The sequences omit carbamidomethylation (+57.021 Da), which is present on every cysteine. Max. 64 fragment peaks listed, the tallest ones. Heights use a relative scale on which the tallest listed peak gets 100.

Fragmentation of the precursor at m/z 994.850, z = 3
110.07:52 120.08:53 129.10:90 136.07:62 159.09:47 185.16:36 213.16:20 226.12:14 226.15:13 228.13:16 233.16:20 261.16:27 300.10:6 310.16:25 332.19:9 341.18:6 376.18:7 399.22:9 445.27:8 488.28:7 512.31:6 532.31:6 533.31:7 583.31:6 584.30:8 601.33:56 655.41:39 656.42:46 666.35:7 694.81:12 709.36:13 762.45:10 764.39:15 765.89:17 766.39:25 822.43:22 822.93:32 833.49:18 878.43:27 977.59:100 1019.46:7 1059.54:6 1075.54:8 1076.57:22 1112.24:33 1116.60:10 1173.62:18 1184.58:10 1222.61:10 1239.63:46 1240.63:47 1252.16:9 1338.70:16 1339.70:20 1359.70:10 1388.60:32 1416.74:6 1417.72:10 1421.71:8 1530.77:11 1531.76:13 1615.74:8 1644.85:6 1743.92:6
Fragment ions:
261.16  y2
376.18  y3
601.33  y5
764.39  y6
878.43  y7
1076.57  y9
1239.63  y10
1338.70  y11
213.16  b2
399.22  b4
512.31  b5
762.45  b7
833.49  b8
1116.60  b11
1173.62  b12
1359.70  b13
1530.77  b15
765.89  b15^2
822.43  b16^2
129.10  y1-H2O
583.31  y5-H2O
584.30  y5-NH3
1059.54  y9-NH3
1222.61  y10-NH3
185.16  a2
226.15  PK internal
228.13  NL internal
341.18  PKD internal
110.07  imm(H)
136.07  imm(Y)
159.09  imm(W)
766.39  b15^2 isotope
822.93  b16^2 isotope
1240.63  y10 isotope
1339.70  y11 isotope
1531.76  b15 isotope
Interpretation: LVEGILHAPDAGWGNLVYVVNYPKDNK as its M+1 isotope
Probability: 45%
Could also be: LVEGILHAPDAGWGN[Deamidated]LVYVVNYPKDNK (confidence 35%)
Either deamidation, or the instrument picked a heavier isotope.
Protein match: TAR DNA-binding protein 43 (TARDBP, Q13148)
Taxon: Homo sapiens
Neutral mass: 2981.528 Da (M+1 peak)

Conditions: The sample is from Homo sapiens. Proteins were digested with trypsin. These are HCD spectra.